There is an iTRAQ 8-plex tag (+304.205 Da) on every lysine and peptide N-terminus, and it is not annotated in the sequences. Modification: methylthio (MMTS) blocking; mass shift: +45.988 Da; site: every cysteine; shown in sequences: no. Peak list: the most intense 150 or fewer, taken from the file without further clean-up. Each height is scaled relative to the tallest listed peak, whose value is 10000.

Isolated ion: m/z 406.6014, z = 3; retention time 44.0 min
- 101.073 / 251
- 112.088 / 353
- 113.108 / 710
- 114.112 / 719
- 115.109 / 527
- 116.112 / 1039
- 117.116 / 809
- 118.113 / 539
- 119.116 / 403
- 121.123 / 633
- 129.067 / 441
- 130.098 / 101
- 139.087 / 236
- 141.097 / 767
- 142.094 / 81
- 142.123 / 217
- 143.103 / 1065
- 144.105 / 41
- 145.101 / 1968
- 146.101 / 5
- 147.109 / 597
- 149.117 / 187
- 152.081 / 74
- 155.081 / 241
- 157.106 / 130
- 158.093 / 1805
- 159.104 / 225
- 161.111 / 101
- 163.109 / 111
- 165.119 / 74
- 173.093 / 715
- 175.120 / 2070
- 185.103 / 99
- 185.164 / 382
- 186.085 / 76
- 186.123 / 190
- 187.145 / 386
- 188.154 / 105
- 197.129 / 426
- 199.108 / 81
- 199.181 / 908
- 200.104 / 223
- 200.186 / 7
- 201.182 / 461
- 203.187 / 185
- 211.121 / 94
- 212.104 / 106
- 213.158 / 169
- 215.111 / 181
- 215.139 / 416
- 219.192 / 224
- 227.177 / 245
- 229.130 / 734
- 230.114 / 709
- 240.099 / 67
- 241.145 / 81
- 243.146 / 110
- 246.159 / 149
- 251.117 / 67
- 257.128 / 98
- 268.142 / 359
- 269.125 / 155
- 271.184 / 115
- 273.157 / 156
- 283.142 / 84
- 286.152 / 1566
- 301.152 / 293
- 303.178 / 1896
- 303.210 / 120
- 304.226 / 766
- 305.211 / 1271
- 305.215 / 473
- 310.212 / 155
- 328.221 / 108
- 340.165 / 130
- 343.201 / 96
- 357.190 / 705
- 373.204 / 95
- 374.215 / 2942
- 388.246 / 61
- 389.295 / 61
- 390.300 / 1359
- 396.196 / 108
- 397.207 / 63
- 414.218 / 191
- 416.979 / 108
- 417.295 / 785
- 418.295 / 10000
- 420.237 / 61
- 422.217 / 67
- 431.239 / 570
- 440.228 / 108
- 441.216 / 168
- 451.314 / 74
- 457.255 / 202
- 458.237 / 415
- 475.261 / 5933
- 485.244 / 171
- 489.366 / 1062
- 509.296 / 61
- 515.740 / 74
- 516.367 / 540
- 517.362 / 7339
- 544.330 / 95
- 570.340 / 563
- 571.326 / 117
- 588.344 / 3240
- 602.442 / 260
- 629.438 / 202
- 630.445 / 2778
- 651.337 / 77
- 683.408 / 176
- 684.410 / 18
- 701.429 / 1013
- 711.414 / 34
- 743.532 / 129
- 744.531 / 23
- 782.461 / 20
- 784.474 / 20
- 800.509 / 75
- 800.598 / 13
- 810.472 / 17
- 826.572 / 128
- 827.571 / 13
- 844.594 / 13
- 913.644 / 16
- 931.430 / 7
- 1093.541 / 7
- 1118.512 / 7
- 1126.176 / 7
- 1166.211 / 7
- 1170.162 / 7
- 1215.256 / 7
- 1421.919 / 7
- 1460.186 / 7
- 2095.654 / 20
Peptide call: LVIITAGAR
Confidence: 99%
Modified residues: only the fixed ones
Monoisotopic mass: 1216.7810 Da
Matched intensity: 79%
Backbone bonds with an ion: 8 of 8
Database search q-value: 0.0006
Neutral mass: 1216.782 Da
Stretches of unproven order: none
Peak labels: 418.295 -> b(1)+, 517.362 -> b(2)+, 475.261 -> y(5)+, 588.344 -> y(6)+, 374.215 -> y(4)+, 630.445 -> b(3)+, 175.120 -> y(1)+, 303.178 -> y(3)+, 158.093 -> y(1)-NH3+, 286.152 -> y(3)-NH3+, 390.300 -> a(1)+, 305.211 -> intact tag, 489.366 -> a(2)+, 116.112 -> tag reporter, 701.429 -> y(7)+, 199.181 -> int II-CO, 117.116 -> tag reporter, 229.130 -> y(2)-NH3+, 114.112 -> tag reporter, 173.093 -> int TA, 113.108 -> tag reporter, 230.114 -> int TAG, 357.190 -> y(4)-NH3+, 121.123 -> tag reporter, 570.340 -> y(6)-H2O+, 118.113 -> tag reporter, 115.109 -> tag reporter, 197.129 -> int IT-H2O, 215.139 -> int IT, 458.237 -> y(5)-NH3+, 119.116 -> tag reporter, 187.145 -> int IT-CO, 185.164 -> int VI-CO, 112.088 -> imm(R-NH3), 301.152 -> int TAGA, 227.177 -> int II, 155.081 -> int TA-H2O, 200.104 -> int AGA, 457.255 -> y(5)-H2O+, 213.158 -> int VI, 310.212 -> int IIT-H2O, 246.159 -> y(2)+, 157.106 -> y(1)-H2O+, 743.532 -> b(4)+, 826.572 -> b(5)-H2O+, 571.326 -> y(6)-NH3+, 328.221 -> int IIT, 212.104 -> int TAG-H2O, 744.531 -> b(4)+ isotope, 827.571 -> b(5)-H2O+ isotope, 200.186 -> int II-CO isotope

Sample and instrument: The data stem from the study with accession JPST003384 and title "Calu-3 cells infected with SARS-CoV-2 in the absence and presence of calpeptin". The sample was prepared from Homo sapiens. Digestion of the proteins employed trypsin. Data were collected on TripleTOF 5600.